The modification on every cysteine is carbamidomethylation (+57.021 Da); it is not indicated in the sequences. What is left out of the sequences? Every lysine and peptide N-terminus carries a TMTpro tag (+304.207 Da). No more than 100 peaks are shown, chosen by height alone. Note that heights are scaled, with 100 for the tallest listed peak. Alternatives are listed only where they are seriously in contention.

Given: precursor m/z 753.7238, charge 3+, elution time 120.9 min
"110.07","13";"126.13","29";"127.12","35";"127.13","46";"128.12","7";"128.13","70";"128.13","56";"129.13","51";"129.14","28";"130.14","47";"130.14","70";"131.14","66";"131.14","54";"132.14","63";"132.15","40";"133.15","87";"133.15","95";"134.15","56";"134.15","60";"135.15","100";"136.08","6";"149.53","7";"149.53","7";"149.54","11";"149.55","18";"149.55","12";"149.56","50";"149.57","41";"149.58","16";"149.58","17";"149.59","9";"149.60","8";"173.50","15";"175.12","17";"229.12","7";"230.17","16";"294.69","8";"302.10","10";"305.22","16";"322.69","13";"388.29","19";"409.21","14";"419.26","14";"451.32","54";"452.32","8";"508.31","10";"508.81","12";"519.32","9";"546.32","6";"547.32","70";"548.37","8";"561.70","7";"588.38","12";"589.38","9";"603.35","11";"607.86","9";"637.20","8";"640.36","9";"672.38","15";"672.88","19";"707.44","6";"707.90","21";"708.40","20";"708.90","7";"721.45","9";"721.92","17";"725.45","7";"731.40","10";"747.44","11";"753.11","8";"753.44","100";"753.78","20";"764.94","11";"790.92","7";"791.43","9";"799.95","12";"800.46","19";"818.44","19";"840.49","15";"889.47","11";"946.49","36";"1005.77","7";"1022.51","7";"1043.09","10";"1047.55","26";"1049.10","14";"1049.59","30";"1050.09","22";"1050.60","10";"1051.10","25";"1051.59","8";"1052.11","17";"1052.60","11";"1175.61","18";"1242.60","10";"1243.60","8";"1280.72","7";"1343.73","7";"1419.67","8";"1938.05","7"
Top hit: NQPPVDEGATGASQSLLDR
P(correct): 0.99
Other candidates: none
PTMs: only the fixed ones
Chemical formula: C88[13C]7H156N26[15N]2O35
Cleavages seen: 11 of 18
Organism: Mus musculus
Measured neutral mass: 2258.150 Da
Peak assignments:
  175.12 y1
  603.35 y5
  731.40 y6
  818.44 y7
  889.47 y8
  946.49 y9
  1047.55 y10
  1175.61 y12
  1419.67 y14
  419.26 b1
  547.32 b2
  840.49 b5
  519.32 a2
  302.10 internal DEG
  409.21 internal PPVD
  305.22 intact tag
  126.13 reporter
  127.12 reporter
  127.13 reporter
  128.12 reporter
  128.13 reporter
  128.13 reporter
  129.13 reporter
  129.14 reporter
  130.14 reporter
  130.14 reporter
  131.14 reporter
  131.14 reporter
  132.14 reporter
  132.15 reporter
  133.15 reporter
  133.15 reporter
  134.15 reporter
  134.15 reporter
  135.15 reporter

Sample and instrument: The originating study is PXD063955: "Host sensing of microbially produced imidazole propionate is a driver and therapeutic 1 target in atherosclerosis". organism=Mus musculus. Digestion protease: trypsin. Instrument and fragmentation method: Orbitrap Fusion, HCD.